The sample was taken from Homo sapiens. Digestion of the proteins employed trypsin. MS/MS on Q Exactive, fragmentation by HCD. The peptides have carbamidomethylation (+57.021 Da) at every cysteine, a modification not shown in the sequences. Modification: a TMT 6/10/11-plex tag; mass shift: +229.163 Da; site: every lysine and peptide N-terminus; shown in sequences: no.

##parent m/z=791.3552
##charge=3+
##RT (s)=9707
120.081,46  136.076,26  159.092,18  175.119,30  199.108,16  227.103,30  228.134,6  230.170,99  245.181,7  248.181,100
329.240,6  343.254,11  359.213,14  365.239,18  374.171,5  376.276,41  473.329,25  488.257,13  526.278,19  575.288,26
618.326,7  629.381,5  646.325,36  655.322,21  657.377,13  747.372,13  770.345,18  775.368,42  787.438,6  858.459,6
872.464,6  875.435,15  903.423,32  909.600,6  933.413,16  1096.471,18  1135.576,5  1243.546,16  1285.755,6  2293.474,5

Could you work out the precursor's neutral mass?
Neutral mass = 3 × (m/z − 1.00728) = 2371.044 Da.

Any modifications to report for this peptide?
No.

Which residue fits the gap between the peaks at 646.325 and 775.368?
The peaks are 129.043 apart, matching glutamate (E) with residue mass 129.043.

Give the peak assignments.
175.119 y1 | 526.278 y4 | 655.322 y5 | 770.345 y6 | 933.413 y7 | 1096.471 y8 | 1243.546 y9 | 359.213 b1 | 488.257 b2 | 575.288 b3 | 646.325 b4 | 775.368 b5 | 903.423 b6 | 747.372 a5 | 875.435 a6 | 199.108 PE-CO internal | 227.103 PE internal | 374.171 PEF internal | 120.081 immonium F | 136.076 immonium Y | 230.170 whole tag

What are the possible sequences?
1. EESAEQPEFYYDEFGFR (confidence 0.99)

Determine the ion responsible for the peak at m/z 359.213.
m/z 359.213 = b1; the first residue (E), charge 1+.

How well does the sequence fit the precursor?
Expected m/z 791.3567; deviation -1.9 ppm.

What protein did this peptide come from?
Small G protein signaling modulator 3 (SGSM3, Q96HU1), residues 32 to 48.